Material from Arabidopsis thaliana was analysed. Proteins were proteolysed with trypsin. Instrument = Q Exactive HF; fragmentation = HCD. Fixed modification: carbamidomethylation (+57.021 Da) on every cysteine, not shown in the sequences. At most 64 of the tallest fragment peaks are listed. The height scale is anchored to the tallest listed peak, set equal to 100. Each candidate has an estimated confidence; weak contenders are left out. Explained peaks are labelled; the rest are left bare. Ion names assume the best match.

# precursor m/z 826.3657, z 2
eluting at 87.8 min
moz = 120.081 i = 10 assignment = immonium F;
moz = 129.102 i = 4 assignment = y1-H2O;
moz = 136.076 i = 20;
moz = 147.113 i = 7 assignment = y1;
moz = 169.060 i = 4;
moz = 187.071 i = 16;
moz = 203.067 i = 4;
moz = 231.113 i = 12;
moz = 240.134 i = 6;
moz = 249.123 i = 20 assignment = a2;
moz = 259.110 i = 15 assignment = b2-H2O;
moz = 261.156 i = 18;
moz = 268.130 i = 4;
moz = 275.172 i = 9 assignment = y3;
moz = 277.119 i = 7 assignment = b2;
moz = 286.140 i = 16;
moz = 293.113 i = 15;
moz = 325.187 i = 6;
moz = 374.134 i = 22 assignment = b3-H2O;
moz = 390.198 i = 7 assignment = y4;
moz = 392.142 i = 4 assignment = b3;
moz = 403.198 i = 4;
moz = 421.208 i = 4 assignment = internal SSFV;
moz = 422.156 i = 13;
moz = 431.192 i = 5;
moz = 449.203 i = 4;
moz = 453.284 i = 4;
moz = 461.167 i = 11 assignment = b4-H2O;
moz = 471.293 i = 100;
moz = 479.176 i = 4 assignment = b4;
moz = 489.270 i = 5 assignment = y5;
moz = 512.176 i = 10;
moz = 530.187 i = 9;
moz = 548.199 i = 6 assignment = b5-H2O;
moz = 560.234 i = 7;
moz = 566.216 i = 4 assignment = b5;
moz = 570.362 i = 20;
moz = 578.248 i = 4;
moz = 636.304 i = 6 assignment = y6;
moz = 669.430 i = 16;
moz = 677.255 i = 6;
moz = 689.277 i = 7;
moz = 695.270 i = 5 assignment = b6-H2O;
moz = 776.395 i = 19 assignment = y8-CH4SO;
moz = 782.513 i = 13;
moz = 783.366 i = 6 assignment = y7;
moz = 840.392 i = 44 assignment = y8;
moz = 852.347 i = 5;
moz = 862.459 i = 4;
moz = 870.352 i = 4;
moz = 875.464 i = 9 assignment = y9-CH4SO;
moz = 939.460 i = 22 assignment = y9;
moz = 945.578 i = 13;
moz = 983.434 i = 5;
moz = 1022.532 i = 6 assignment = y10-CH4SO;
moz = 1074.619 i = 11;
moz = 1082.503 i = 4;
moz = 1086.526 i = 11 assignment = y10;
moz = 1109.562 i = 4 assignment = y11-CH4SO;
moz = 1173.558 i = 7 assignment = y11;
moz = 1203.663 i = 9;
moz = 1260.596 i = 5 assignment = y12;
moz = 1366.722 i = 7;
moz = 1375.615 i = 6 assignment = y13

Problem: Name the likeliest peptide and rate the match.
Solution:
1. EFDSSFVGFM[+15.9949]VDGAK: 99%
Apparently also in the isolation window: EGVYEEYIVVPINK, 2+, precursor 826.43. Ions: 187.071 (b2), 261.156 (y2), 286.140 (b3), 449.203 (b4), 471.293 (y4), 570.362 (y5), 578.248 (b5), 669.430 (y6), 782.513 (y7), 870.352 (b7), 945.578 (y8), 983.434 (b8), 1074.619 (y9), 1082.503 (b9), 1203.663 (y10), 1366.722 (y11)